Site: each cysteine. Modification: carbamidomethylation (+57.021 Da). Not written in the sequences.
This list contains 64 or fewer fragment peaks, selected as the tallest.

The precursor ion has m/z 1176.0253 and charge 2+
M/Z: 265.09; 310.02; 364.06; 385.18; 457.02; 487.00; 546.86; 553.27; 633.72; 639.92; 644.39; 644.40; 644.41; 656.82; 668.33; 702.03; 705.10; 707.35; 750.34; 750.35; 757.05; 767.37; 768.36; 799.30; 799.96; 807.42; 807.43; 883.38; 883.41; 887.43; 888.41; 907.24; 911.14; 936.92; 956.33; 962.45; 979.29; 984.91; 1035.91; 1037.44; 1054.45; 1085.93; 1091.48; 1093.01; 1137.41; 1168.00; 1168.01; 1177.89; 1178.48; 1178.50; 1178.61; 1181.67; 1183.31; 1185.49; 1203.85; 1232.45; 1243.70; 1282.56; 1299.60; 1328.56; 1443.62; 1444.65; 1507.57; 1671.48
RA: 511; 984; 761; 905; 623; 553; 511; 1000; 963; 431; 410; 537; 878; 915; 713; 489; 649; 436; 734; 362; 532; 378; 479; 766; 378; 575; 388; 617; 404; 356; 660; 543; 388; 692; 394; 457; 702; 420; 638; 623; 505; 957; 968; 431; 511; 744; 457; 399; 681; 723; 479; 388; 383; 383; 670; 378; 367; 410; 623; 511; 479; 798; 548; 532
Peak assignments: no ion series assigned
Match: unassigned
Neutral mass: 2350.036 Da

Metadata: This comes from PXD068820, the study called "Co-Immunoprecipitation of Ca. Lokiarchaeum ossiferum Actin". Organism of origin: Candidatus Lokiarchaeum ossiferum. Proteolytic enzyme: trypsin. Instrument used: timsTOF HT.